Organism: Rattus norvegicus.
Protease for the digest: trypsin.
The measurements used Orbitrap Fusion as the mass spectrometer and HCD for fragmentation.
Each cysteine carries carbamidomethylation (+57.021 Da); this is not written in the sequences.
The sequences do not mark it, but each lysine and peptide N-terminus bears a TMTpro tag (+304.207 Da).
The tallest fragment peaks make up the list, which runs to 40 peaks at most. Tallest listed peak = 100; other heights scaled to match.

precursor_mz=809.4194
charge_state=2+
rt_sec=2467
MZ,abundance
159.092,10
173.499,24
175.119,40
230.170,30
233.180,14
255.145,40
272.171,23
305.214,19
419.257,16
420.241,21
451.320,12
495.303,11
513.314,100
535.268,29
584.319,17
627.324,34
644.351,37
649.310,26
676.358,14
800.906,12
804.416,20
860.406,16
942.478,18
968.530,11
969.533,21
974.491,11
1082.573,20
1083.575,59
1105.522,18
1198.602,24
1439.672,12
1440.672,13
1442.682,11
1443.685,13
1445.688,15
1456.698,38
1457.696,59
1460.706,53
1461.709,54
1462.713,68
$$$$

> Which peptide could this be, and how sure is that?
NQEQWDQLPR
Conf.: near certain

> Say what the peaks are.
| m/z | ion |
|---|---|
| 159.092 | imm W |
| 175.119 | y1 |
| 255.145 | y2-17 |
| 272.171 | y2 |
| 305.214 | intact tag |
| 419.257 | b1 |
| 495.303 | y4-18 |
| 513.314 | y4 |
| 676.358 | b3 |
| 800.906 | p-17^2+ |
| 804.416 | b4 |
| 942.478 | y7 |
| 1105.522 | b6 |

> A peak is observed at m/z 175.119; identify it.
Ion y1 is the peak at m/z 175.119: the last residue (R), charge 1+.

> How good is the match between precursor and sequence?
Expected m/z 809.4189; deviation +0.7 ppm.

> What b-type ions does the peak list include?
b1, b3, b4 and b6.

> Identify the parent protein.
Ubiquitin conjugation factor E4 (Ube4b, A0A8I6GAW9), residues 1143 to 1152.